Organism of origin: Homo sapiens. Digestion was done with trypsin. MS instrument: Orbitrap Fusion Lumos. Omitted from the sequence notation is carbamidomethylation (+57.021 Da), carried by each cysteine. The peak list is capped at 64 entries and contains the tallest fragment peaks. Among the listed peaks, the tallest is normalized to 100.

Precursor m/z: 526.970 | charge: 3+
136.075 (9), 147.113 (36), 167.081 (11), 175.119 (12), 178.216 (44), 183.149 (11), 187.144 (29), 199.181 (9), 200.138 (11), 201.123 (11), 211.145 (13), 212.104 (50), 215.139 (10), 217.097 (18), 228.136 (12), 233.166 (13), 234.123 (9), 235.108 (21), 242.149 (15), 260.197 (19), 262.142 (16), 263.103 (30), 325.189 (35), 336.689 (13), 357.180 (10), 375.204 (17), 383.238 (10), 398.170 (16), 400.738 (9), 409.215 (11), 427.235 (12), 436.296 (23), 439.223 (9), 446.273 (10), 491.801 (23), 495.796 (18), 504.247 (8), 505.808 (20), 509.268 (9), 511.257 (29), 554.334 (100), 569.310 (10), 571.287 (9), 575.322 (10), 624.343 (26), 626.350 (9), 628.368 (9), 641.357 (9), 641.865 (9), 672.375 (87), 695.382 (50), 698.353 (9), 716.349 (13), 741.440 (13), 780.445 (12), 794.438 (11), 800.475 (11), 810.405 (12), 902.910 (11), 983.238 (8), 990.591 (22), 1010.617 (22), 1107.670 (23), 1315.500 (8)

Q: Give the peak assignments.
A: {"175.12": "y1", "212.10": "b2", "325.19": "b3", "336.69": "y6++", "375.20": "int(NLF)", "400.74": "y7++", "436.30": "int(PPLK)", "446.27": "y4", "505.81": "y9++", "554.33": "y10++", "569.31": "b5", "575.32": "y5", "672.38": "y6", "741.44": "y13++", "800.48": "y7", "1010.62": "y9", "1107.67": "y10"}

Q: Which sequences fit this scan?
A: PNLFPPLKPETVAR - confident, 99%